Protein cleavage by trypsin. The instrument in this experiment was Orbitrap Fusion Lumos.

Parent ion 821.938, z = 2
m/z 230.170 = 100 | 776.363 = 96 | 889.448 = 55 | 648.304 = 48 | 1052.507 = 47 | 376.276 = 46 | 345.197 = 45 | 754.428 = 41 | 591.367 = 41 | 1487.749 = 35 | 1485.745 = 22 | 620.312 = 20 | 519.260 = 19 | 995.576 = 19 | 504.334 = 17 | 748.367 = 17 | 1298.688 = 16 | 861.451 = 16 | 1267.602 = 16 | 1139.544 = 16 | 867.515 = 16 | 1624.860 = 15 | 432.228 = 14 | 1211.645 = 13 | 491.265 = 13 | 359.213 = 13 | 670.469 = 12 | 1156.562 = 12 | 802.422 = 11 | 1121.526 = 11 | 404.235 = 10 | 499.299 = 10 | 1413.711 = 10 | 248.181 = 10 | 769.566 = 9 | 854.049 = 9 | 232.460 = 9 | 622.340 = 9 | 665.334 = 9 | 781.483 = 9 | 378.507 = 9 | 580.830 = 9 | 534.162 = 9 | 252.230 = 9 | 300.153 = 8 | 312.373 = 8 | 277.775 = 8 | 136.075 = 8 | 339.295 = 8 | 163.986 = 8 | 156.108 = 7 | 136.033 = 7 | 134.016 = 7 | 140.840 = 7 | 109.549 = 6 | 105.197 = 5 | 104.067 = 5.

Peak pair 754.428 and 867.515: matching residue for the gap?
Between the peaks lies a gap of 113.087, matching leucine or isoleucine (L/I), for which the residue mass is 113.084.

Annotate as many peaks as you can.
{"Y immonium": 136.075, "whole tag": 230.170, "b1": 345.197, "y1": 376.276, "a2": 404.235, "b2": 432.228, "a3": 491.265, "y2": 504.334, "b3": 519.260, "y3": 591.367, "a4": 620.312, "b4": 648.304, "a5": 748.367, "y4": 754.428, "b5": 776.363, "a6": 861.451, "y5": 867.515, "b6": 889.448, "y6": 995.576, "b7": 1052.507, "b8-18": 1121.526, "b8": 1139.544, "y8": 1211.645, "b9": 1267.602, "y9": 1298.688}

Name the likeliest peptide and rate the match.
  (+229.16)-DSSEQIYSQK(+229.16): 0.99

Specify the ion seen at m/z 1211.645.
m/z 1211.645, ion y8, the last 8 residues (SEQIYSQK), charge 1+.

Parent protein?
BTB domain and CNC homolog 1 (BACH1, A0A8C0RLH0), residues 426 to 435.

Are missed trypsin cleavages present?
It has none.